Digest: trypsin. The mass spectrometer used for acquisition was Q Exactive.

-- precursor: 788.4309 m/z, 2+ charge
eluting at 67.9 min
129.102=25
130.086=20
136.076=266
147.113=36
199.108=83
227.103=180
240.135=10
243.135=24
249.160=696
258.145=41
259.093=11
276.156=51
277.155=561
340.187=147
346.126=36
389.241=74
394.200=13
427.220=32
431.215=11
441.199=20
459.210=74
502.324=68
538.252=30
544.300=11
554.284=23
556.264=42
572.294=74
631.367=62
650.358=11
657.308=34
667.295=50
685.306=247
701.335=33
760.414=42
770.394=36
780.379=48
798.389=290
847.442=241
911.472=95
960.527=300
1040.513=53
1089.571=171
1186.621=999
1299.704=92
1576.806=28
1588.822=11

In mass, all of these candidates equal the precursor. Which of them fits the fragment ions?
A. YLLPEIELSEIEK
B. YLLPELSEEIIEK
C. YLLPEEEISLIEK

B. b and y ion matches: 10 for A, 13 for B and 10 for C.

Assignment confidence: 99%
Ion assignments:
129.102	y1-H2O+
130.086	y1-NH3+
136.076	Y immonium
147.113	y1+
199.108	internal-PE-CO
227.103	internal-PE
243.135	internal-EL
249.160	a2+
258.145	y2-H2O+
259.093	internal-EE
276.156	y2+
277.155	b2+
340.187	internal-LPE
346.126	internal-SEE
389.241	y3+
427.220	internal-PELS
459.210	internal-ELSE
502.324	y4+
556.264	internal-PELSE
631.367	y5+
650.358	y11++
685.306	internal-PELSEE
760.414	y6+
847.442	y7+
960.527	y8+
1089.571	y9+
1186.621	y10+
1299.704	y11+